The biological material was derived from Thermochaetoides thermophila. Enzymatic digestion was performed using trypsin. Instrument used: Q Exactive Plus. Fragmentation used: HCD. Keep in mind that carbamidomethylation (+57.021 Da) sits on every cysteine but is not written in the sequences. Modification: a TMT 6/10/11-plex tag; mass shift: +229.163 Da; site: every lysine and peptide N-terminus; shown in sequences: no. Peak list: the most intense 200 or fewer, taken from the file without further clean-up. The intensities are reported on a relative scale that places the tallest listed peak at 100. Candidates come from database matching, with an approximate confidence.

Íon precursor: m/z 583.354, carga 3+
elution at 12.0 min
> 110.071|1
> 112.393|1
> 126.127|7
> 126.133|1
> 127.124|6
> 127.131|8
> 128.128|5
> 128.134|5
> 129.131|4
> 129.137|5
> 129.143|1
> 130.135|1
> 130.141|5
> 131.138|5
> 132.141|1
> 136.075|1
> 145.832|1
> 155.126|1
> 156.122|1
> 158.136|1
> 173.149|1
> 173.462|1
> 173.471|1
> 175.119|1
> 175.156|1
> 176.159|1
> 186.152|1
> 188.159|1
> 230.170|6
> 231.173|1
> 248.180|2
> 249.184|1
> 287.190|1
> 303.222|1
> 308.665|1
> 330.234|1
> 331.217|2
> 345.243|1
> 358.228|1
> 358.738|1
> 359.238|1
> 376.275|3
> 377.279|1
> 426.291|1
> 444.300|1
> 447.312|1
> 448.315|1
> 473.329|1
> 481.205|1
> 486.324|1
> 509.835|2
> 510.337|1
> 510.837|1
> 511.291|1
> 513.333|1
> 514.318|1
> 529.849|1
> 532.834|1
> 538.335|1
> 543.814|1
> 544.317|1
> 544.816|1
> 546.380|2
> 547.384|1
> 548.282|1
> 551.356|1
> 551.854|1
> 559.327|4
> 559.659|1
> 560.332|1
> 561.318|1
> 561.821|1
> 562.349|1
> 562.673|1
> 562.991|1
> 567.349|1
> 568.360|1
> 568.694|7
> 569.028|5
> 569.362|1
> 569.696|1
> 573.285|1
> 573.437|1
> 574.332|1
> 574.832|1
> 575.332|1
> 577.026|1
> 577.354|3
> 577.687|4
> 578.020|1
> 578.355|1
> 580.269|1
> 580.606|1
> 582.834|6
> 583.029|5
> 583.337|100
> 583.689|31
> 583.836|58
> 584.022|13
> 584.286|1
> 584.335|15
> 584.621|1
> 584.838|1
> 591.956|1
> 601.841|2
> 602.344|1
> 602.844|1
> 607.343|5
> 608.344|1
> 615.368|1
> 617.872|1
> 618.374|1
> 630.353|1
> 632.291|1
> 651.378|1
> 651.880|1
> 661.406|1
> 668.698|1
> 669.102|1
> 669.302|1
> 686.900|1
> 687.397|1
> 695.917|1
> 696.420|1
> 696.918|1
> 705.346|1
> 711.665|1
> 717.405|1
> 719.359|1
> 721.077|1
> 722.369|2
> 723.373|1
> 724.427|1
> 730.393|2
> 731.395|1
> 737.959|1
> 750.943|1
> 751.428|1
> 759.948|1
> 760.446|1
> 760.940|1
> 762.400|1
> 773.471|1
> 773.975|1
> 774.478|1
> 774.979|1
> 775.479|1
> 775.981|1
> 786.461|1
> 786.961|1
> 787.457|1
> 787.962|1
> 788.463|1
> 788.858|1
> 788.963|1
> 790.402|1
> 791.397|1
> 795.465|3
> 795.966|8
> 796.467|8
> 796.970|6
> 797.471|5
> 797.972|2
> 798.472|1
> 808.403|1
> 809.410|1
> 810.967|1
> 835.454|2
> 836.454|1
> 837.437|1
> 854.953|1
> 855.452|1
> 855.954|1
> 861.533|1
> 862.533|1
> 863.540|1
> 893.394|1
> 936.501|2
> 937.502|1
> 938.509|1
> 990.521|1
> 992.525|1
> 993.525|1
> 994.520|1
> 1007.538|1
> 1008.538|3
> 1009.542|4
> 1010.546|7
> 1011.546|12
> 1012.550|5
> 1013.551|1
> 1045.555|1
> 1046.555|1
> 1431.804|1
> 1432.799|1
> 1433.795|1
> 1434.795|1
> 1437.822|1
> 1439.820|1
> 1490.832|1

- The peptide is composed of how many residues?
  Residues: 10.

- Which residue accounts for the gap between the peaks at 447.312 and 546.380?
  They sit 99.068 apart, and that matches valine (V) (residue mass 99.068).

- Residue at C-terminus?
  K, lysine.

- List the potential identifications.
  QGVTDKDVAK [99%]

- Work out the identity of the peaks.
  376.275 → y(1) +K
447.312 → y(2) +A
546.380 → y(3) +V
661.406 → y(4) +D
509.835 → y(5)^2 +K
567.349 → y(6)^2 +D
617.872 → y(7)^2 +T
695.917 → y(9)^2 +GV
358.228 → b(1) +Q
514.318 → b(3) +GV
615.368 → b(4) +T
730.393 → b(5) +D
601.841 → b(7)^2 +KD
651.378 → b(8)^2 +V
686.900 → b(9)^2 +A
330.234 → a(1)
486.324 → a(3)
577.354 → p-H2O^3
230.170 → intact tag
126.127 → reporter
126.133 → reporter
127.124 → reporter
127.131 → reporter
128.128 → reporter
128.134 → reporter
129.131 → reporter
129.137 → reporter
129.143 → reporter
130.135 → reporter
130.141 → reporter
131.138 → reporter
132.141 → reporter+i
231.173 → intact tag+i
377.279 → y(1)+i
448.315 → y(2)+i
510.337 → y(5)^2+i
510.837 → y(5)^2+2i
547.384 → y(3)+i
577.687 → p-H2O^3+i
578.020 → p-H2O^3+2i
578.355 → p-H2O^3+3i
602.344 → b(7)^2+i
602.844 → b(7)^2+2i
618.374 → y(7)^2+i
651.880 → b(8)^2+i
687.397 → b(9)^2+i
696.420 → y(9)^2+i
696.918 → y(9)^2+2i
731.395 → b(5)+i

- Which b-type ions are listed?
  b1, b3, b4, b5, b7, b8 and b9.